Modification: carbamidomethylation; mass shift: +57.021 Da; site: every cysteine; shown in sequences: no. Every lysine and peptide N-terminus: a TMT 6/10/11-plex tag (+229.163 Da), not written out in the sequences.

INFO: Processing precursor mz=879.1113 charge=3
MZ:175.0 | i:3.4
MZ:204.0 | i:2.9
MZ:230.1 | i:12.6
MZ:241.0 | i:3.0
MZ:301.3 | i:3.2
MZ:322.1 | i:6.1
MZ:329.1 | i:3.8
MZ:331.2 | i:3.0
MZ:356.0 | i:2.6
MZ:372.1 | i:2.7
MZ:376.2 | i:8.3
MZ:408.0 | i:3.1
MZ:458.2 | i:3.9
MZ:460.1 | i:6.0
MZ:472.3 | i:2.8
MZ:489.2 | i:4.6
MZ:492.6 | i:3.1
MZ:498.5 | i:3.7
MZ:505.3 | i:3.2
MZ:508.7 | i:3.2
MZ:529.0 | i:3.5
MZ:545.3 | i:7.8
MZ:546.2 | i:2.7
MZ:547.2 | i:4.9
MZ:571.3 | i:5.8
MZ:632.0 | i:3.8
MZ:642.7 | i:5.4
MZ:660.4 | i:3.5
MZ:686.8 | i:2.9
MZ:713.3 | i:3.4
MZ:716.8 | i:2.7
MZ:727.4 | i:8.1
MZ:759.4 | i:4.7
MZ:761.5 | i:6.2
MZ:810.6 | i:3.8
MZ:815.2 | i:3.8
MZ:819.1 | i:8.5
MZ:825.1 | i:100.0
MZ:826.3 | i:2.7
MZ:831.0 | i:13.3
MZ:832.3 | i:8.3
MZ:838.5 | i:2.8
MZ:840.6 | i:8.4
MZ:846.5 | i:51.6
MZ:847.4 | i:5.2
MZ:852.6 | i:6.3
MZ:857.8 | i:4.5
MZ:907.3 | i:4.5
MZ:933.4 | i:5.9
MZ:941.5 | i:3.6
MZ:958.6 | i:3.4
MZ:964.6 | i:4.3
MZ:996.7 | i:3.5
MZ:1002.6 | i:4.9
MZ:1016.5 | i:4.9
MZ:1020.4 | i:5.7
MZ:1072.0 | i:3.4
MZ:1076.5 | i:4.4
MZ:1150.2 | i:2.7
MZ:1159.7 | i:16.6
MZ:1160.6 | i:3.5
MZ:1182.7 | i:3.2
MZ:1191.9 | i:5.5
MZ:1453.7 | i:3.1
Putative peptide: TESITATSPASM(+15.99)VGGKPGS(+79.97)FR - 0.95
Molecular formula: C104[13C]8H186N27[15N]2O39PS | Monoisotopic mass: 2634.3130 Da | Cleavages seen: 10 of 20 | Source protein: Insulin receptor substrate 1 (IRS1, P35568) | Location: 305-325 | Taxon: Homo sapiens | Precursor neutral mass: 2634.312 Da | Residues the ladder does not order: T5-A6, P9-G18
Annotated peaks: y1 (175.0), y2 (322.1), b1 (331.2), b2 (460.1), y3 (489.2), y8-H3PO4++ (508.7), y5-H3PO4 (545.3), b3 (547.2), b4 (660.4), y13-H3PO4++ (759.4), b6 (832.3), p-H3PO4+++ (846.5), b7 (933.4), y8-H3PO4 (1016.5), b8 (1020.4)

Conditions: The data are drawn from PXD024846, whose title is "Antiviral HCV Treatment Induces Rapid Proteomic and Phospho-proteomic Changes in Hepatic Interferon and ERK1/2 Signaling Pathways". Species sampled: Homo sapiens. Lysates reduced, alkylated, methanol/chloroform precipitated, LysC/trypsin digested, TMT10plex labelled, pooled; Fe-NTA phosphopeptide enrichment; nanoLC C18 Orbitrap, SPS-MS3 (HCD) and a second HCD-MS2 ion-trap analysis. Conditions of this sample: material: liver biopsy; clinical group: chronic hepatitis C virus infection; treatment: before and after direct-acting antiviral therapy mixed in TMT plex. Spectrometer: Orbitrap Fusion. Fragment masses are of low resolution, good to about 0.5 m/z.